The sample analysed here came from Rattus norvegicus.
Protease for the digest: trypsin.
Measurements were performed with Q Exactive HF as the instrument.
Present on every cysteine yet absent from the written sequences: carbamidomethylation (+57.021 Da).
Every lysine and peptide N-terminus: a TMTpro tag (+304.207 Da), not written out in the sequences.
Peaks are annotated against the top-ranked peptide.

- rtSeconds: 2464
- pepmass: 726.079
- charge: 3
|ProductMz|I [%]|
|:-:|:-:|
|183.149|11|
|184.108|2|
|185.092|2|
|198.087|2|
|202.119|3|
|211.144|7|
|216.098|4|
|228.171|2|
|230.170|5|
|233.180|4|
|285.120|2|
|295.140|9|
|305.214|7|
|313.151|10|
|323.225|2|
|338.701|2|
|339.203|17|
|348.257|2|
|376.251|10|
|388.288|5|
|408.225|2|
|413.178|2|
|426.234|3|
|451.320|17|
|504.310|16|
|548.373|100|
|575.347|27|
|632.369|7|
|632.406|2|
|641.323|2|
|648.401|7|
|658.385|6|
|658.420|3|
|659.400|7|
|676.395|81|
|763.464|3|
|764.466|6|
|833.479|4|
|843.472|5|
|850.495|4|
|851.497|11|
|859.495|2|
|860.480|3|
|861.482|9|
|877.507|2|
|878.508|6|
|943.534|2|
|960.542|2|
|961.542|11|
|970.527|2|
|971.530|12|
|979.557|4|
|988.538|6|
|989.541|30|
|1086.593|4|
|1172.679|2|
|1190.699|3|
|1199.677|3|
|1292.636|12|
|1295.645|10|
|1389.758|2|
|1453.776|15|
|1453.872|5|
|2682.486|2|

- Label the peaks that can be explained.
  int(PL-CO) at 183.149, int(PS) at 185.092, int(SQ-H2O) at 198.087, int(PL) at 211.144, int(SQ) at 216.098, int(PSQ-H2O) at 295.140, cleaved tag at 305.214, int(PSQ) at 313.151, int(QPL) at 339.203, a1 at 348.257, b1 at 376.251, int(SQPL) at 426.234, y1 at 451.320, b2 at 504.310, y2 at 548.373, b3 at 575.347, int(PLQSSQ) at 641.323, a4 at 648.401, b4-H2O at 658.385, y3-H2O at 658.420, y3-NH3 at 659.400, b4 at 676.395, y4 at 763.464, y5 at 850.495, b6 at 860.480, y6-H2O at 960.542, b7-H2O at 970.527, b7 at 988.538

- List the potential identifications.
  1) AQATPSQPLQSSQPK [99%]

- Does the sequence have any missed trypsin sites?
  Zero missed sites.